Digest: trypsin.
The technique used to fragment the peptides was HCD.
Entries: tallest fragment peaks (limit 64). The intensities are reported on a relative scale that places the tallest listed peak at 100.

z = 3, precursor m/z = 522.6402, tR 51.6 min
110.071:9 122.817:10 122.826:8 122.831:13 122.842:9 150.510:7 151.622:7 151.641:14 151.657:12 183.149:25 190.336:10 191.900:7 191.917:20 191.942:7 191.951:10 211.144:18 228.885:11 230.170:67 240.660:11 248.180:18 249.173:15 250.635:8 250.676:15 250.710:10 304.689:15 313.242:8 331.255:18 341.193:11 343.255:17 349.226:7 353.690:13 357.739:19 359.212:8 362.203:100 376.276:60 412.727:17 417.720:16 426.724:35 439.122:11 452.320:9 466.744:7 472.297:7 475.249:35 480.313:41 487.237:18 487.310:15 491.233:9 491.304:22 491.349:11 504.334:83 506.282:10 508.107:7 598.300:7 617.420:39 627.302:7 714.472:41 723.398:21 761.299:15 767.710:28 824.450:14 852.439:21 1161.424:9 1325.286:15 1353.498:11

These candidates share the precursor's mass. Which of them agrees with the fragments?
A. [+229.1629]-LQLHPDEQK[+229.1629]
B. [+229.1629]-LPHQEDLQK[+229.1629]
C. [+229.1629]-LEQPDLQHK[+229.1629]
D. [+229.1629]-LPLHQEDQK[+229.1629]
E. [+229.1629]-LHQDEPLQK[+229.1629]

E
Matches among the b and y ions: 3 for A, 5 for B, 3 for C, 3 for D and 14 for E.

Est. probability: 0.99
Peak labels: 110.071 = imm(H) | 183.149 = int. PL-CO | 211.144 = int. PL | 230.170 = intact tag | 240.660 = b2++ | 304.689 = b3++ | 343.255 = b1 | 349.226 = y4-NH3++ | 353.690 = b4-NH3++ | 357.739 = y4++ | 362.203 = b4++ | 376.276 = y1 | 417.720 = b5-H2O++ | 426.724 = b5++ | 452.320 = a2 | 475.249 = b6++ | 480.313 = b2 | 487.310 = y2-NH3 | 504.334 = y2 | 617.420 = y3 | 714.472 = y4 | 723.398 = b4 | 824.450 = a5 | 852.439 = b5